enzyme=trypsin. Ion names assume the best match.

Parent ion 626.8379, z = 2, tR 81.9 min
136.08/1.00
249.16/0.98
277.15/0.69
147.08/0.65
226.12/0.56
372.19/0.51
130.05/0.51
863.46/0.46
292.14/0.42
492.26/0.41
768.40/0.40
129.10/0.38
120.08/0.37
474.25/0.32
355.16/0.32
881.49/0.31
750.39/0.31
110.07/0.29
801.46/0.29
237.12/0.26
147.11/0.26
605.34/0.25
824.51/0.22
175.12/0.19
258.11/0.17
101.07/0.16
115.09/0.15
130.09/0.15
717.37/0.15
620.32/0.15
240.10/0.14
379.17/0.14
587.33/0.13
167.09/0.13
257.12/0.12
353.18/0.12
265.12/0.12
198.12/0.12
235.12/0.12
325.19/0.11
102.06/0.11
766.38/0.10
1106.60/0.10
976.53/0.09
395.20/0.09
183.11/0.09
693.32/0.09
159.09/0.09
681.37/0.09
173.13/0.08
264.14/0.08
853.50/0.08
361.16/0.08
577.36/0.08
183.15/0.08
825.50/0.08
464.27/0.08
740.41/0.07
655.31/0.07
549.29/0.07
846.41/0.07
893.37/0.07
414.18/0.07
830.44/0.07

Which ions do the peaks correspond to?
147.08: y(1)
372.19: y(3)
766.38: y(6)
277.15: b(2)
681.37: b(5)
768.40: b(6)
881.49: b(7)
1106.60: b(9)
130.05: y(1)-NH3
257.12: y(2)-H2O
258.11: y(2)-NH3
355.16: y(3)-NH3
846.41: y(7)-NH3
750.39: b(6)-H2O
249.16: a(2)
198.12: internal PQ-CO
226.12: internal PQ
264.14: internal PH[+57.0215]-CO
292.14: internal PH[+57.0215]
361.16: internal PH[+57.0215]S-H2O
379.17: internal PH[+57.0215]S
395.20: internal H[+57.0215]SL
492.26: internal LPH[+57.0215]S
717.37: internal PH[+57.0215]SLPQ
101.07: Imm-Q
110.07: Imm-H
136.08: Imm-Y

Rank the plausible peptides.
IYLPH[+57.0215]SLPQQ
Confidence: high
Other possibilities: none

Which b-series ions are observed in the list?
b2, b5, b6, b7 and b9.

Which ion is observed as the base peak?
The peak at m/z 136.08 is the ion Imm-Y, which here means the immonium ion of tyrosine.